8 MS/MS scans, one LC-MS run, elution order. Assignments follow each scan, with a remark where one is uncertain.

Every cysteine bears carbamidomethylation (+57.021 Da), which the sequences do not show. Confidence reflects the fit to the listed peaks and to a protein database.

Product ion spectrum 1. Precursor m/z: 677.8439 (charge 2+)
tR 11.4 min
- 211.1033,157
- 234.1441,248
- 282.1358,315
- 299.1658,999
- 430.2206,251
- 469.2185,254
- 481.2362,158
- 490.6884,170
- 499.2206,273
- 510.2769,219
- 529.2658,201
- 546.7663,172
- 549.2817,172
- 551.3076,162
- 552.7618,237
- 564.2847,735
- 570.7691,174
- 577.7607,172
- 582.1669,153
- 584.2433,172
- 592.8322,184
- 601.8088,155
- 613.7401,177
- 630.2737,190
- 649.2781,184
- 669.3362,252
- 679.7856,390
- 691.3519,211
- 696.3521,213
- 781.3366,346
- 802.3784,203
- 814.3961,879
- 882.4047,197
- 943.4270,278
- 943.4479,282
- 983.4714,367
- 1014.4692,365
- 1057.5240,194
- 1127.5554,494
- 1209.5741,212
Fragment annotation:
b2-NH3	211.1033
y2	234.1441
b3	299.1658
y5	549.2817
b10-NH3^2	552.7618
y10^2	564.2847
precursor-NH3^2	669.3362
y7	814.3961
y8	943.4479
y10	1127.5554
Putative IDs:
#1 NLALEHQDSLSK (prob. 0.99)
Precursor mass error: -11.5 ppm
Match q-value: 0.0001
Stretches of unproven order: N1-L2, H6-Q7, D8-L10, S11-K12

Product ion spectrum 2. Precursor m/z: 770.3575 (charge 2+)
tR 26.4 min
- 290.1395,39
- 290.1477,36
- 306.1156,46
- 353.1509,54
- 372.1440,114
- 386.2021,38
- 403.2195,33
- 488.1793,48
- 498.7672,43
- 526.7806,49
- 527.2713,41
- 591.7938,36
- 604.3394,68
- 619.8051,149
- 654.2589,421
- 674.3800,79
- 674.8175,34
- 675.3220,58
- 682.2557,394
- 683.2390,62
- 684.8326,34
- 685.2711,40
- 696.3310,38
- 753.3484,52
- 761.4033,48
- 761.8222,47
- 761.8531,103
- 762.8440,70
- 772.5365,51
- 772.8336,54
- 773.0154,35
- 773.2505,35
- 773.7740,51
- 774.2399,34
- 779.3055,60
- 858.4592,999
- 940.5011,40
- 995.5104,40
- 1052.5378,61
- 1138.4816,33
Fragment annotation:
y2	290.1477
y3-NH3	386.2021
y3	403.2195
b4	488.1793
y10^2	526.7806
y12^2	619.8051
a6	654.2589
y6	674.3800
y13-H2O^2	674.8175
y13-NH3^2	675.3220
b6	682.2557
y7	761.4033
precursor-NH3^2	761.8531
b7	779.3055
y8	858.4592
y9	995.5104
y10	1052.5378
Putative IDs:
#1 [Acetyl]-MQGEGHPSASLIDR (prob. 0.99)
Precursor mass error: -9.3 ppm
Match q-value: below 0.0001
Stretches of unproven order: M1-Q2, G3-E4, A9-L11, D13-R14

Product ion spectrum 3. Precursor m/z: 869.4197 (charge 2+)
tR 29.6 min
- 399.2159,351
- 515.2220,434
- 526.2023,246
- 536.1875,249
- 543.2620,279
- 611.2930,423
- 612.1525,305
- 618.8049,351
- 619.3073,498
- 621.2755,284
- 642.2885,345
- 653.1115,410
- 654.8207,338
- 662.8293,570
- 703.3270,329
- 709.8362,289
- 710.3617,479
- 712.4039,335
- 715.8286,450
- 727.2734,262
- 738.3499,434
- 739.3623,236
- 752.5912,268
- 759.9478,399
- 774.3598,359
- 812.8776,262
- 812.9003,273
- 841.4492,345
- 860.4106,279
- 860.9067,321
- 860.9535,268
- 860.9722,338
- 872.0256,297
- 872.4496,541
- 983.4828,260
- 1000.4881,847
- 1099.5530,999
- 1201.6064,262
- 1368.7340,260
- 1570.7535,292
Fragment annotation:
int. WDSH	526.2023
y11^2	618.8049
y11^2 iso1	619.3073
b5-H2O	621.2755
y6	712.4039
b6	738.3499
y14^2	812.8776
precursor-H2O^2	860.4106
precursor-NH3^2	860.9067
y9	1000.4881
y10	1099.5530
Putative IDs:
#1 LWDSHVCGASLLSHR (prob. 0.90)
Precursor mass error: -9.7 ppm
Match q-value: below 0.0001
Stretches of unproven order: W2-S4, C7-A9, S10-R15

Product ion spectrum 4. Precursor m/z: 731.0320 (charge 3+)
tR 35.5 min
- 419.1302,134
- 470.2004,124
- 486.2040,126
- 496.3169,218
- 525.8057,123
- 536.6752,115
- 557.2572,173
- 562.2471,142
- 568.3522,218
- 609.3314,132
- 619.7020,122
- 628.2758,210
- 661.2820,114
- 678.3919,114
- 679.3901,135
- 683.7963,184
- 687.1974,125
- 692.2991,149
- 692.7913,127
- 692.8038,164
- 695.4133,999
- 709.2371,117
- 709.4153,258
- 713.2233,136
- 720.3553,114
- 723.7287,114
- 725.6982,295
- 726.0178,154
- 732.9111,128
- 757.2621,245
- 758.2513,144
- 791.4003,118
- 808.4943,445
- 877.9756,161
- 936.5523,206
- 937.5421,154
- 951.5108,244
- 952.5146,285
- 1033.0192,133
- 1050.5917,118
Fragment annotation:
b3-H2O	419.1302
int. FSNH	486.2040
y4	496.3169
y9^2	525.8057
b10-H2O^2	562.2471
int. PLGVNQ	609.3314
b11^2	628.2758
y6-NH3	678.3919
b12-NH3^2	683.7963
b12^2	692.2991
b12^2 iso1	692.8038
y6	695.4133
b6-H2O	757.2621
b6-NH3	758.2513
y7	808.4943
y16^2	877.9756
y8	936.5523
y17^2	951.5108
y9	1050.5917
Putative IDs:
#1 ECFSNHPLGVNQLQALHVK (prob. 0.90)
Precursor mass error: -12.0 ppm
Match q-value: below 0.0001
Stretches of unproven order: E1-C2, S4-V10, Q14-A15, L16-K19

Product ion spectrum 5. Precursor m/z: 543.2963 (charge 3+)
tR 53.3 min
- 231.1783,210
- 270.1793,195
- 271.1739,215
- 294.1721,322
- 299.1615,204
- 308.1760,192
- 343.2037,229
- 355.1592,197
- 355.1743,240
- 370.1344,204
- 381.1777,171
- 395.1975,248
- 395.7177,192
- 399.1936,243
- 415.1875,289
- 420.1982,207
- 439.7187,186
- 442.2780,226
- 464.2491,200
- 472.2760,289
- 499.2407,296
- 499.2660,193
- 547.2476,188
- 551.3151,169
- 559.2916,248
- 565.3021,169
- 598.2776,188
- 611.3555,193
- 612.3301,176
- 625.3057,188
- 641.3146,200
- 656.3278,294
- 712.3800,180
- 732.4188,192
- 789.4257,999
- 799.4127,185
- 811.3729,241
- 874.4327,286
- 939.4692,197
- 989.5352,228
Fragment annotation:
y4-H2O	472.2760
b7	612.3301
y6	732.4188
y7	789.4257
Putative IDs:
#1 VAGALAEAGVGLEEITK (prob. 0.60)

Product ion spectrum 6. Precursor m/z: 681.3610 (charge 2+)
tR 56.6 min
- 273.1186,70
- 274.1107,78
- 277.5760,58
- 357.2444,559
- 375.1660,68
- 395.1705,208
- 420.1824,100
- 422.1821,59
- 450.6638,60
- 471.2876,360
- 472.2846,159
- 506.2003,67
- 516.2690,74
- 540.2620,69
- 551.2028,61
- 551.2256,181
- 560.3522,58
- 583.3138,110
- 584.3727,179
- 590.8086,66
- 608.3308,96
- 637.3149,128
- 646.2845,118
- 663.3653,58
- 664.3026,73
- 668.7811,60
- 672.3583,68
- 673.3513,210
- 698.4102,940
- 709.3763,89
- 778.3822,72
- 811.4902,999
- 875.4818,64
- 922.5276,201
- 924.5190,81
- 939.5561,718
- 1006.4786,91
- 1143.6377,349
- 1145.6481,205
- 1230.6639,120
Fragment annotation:
y3	357.2444
int. SGFQ	420.1824
y4	471.2876
b5	551.2256
y5	584.3727
b6-H2O	646.2845
b6	664.3026
precursor-H2O^2	672.3583
y6	698.4102
y7	811.4902
y8-NH3	922.5276
y8	939.5561
y10	1143.6377
y11	1230.6639
Putative IDs:
#1 MSGFQINLNPLK (prob. 0.99)
Precursor mass error: -7.2 ppm
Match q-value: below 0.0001
Stretches of unproven order: G3-F4, P10-K12

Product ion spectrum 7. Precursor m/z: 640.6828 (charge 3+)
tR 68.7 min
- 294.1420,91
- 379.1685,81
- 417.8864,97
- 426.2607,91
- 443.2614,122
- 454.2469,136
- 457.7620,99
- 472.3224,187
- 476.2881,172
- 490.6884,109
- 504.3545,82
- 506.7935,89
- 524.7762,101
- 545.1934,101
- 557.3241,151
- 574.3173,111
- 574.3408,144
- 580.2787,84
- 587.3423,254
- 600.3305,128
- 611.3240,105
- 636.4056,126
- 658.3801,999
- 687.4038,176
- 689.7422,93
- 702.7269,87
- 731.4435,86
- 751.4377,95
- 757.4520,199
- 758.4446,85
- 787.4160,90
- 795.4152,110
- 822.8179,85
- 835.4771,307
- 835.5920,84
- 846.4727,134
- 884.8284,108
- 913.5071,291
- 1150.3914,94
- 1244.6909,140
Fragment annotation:
y4	472.3224
y16^3	557.3241
y11^2	574.3173
y5	587.3423
int. PSLKPL	636.4056
y6	658.3801
y7	757.4520
y16^2	835.4771
y12	1244.6909
Putative IDs:
#1 SYPSLKPLGGYVADLLAR (prob. 0.90)
Precursor mass error: -13.0 ppm
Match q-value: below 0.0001
Stretches of unproven order: S1-Y2, P3-K6, L8-Y11, L15-R18

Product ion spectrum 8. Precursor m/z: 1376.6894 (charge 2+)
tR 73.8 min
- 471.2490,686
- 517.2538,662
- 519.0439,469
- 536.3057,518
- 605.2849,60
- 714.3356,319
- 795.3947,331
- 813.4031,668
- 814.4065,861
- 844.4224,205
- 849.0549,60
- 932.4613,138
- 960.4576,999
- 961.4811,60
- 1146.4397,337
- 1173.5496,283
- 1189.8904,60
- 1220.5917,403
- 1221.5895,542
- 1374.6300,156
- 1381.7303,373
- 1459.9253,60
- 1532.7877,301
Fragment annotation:
b5	471.2490
y4	536.3057
b7	714.3356
b8-H2O	795.3947
b8	813.4031
b9	960.4576
y16-H2O^2	961.4811
b11	1220.5917
b11 iso1	1221.5895
y13	1532.7877
Putative IDs:
#1 GQLATDQVFPYPSVLNQEQTEFLK (prob. 0.60)

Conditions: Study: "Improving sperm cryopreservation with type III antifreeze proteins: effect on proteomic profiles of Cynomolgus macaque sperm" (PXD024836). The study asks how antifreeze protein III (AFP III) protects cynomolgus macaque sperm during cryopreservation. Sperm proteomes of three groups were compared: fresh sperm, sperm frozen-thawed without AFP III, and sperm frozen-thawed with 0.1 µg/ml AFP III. Conditions of this sample: organism: Macaca fascicularis; material: sperm. The enzyme used for digestion was trypsin. The instrument in this experiment was timsTOF Pro.